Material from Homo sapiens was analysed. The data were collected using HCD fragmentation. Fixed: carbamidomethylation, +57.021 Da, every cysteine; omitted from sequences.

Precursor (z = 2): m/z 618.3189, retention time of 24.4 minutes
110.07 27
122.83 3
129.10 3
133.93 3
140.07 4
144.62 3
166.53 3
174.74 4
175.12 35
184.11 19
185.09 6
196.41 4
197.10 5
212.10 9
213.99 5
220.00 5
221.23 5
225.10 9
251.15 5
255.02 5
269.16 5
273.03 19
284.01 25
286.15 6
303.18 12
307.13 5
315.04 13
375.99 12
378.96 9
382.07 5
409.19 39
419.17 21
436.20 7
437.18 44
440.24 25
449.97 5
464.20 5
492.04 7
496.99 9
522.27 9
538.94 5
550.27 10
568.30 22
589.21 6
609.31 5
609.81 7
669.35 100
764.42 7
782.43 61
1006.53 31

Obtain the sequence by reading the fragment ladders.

With a charge of 2+, the precursor at m/z 618.3189 amounts to 1234.623 Da as a neutral molecule.

y ladder, starting at 19.018 for water plus a proton, read from the C-terminus:
y1 175.12: +156.10 = R
y2 303.18: +128.06 = Q
y3 440.24: +137.06 = H
y4 568.30: +128.06 = Q
y5 669.35: +101.05 = T
y6 782.43: +113.08 = L/I
y8 1006.53: +224.10 = maybe H + S; order not shown
Mass difference, last y ion to MH+: 229.10 = maybe Q + T; order not shown

Result: <gap 229.10><gap 224.10>LTQHQR, incomplete where a mass is shown. L = Leu or Ile.

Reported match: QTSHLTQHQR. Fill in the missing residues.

229.10: QT, 229.106 by calculation
224.10: SH, 224.091 by calculation
Whole peptide: calculated 1234.617 Da, measured 1234.623.

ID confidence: 99%
Assigned peaks:
669.35: y5
782.43: y6
437.18: b4-17
175.12: y1
1006.53: y8
110.07: H immonium
440.24: y3
568.30: y4
303.18: y2
212.10: b2-18
225.10: internal-SH
609.81: prec-17^2+
764.42: y6-18
436.20: b4-18
286.15: y2-17
609.31: prec-18^2+
197.10: internal-SH-28
251.15: internal-HL